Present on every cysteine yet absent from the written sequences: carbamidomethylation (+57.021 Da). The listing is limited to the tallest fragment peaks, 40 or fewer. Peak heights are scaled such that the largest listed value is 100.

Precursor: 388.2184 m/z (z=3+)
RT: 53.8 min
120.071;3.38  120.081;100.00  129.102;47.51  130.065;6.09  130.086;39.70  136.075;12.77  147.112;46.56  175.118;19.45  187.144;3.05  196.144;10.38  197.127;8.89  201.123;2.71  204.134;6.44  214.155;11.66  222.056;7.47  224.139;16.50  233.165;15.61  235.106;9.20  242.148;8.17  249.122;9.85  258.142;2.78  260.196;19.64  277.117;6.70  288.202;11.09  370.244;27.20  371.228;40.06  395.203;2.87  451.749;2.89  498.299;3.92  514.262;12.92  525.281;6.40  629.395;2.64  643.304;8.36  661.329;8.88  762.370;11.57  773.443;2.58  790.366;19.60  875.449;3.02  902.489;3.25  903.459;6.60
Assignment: IFELRDELK
How sure: secure
Modified residues: none
Molecular formula: C53H87N13O16
Error: -5.2 ppm
Cleavages seen: 5 of 8
Source protein: SCAN domain containing 3 (Zbed5, B2RPU8)
Residues: 505-513
Peak annotations: [(120.081, "F immonium"), (129.102, "y1-H2O"), (130.086, "y1-NH3"), (147.112, "y1"), (233.165, "a2"), (249.122, "FE-CO internal"), (260.196, "y2"), (277.117, "FE internal"), (371.228, "y3-H2O"), (451.749, "y7^2"), (514.262, "ELRD internal"), (525.281, "y8^2"), (773.443, "y6"), (902.489, "y7"), (903.459, "b7")]

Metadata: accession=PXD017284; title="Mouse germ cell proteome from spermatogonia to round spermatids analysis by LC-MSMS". The sample was sourced from Mus musculus. Lysis in urea/thiourea/SDS buffer, DTT reduction, IAM alkylation, trypsin digestion; high-pH reversed-phase fractionation into five fractions; Ultimate 3000 nanoLC with Q Exactive HF data-dependent MS/MS. Experimental condition: material: male germ cells; fraction: fraction 2. Enzyme used for proteolysis: trypsin. Which instrument and fragmentation? Q Exactive HF and HCD.